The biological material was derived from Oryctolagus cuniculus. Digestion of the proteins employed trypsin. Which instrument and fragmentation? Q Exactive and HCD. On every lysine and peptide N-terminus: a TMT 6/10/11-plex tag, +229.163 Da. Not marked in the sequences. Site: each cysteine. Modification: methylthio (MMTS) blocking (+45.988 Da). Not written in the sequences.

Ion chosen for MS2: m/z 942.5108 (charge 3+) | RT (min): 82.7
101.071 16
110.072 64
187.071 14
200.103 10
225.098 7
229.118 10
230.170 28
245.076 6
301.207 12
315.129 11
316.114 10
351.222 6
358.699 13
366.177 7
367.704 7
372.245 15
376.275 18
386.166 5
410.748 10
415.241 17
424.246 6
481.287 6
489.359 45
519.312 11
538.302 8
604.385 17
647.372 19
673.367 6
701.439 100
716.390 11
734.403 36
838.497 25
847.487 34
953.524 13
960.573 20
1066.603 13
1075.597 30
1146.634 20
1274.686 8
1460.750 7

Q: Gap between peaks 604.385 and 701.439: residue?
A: The gap comes to 97.054. The residue that fits is proline (P), residue mass 97.053.

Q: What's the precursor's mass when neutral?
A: That works out to 2824.511 Da: (m/z − 1.00728) × 3.

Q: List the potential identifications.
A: AAFQSLLDAQADEAVLDHPDLK
Reliability: 99%

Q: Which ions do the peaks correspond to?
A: 376.275: y1, 489.359: y2, 604.385: y3, 701.439: y4, 351.222: y4^2+, 838.497: y5, 953.524: y6, 1066.603: y7, 301.207: b1, 372.245: b2, 519.312: b3, 647.372: b4, 734.403: b5, 847.487: b6, 960.573: b7, 1075.597: b8, 1146.634: b9, 1274.686: b10, 1460.750: b12, 410.748: y5-H2O^2+, 716.390: b5-H2O, 187.071: internal-DA, 200.103: internal-AQ, 229.118: internal-LD, 245.076: internal-DE, 315.129: internal-DAQ, 316.114: internal-ADE, 366.177: internal-LDH, 386.166: internal-DAQA, 101.071: Q immonium, 110.072: H immonium, 230.170: whole tag

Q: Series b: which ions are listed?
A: b1, b2, b3, b4, b5, b6, b7, b8, b9, b10 and b12.

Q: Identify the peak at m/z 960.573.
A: You are looking at b7 at m/z 960.573, which corresponds to the first 7 residues (AAFQSLL), charge 1+.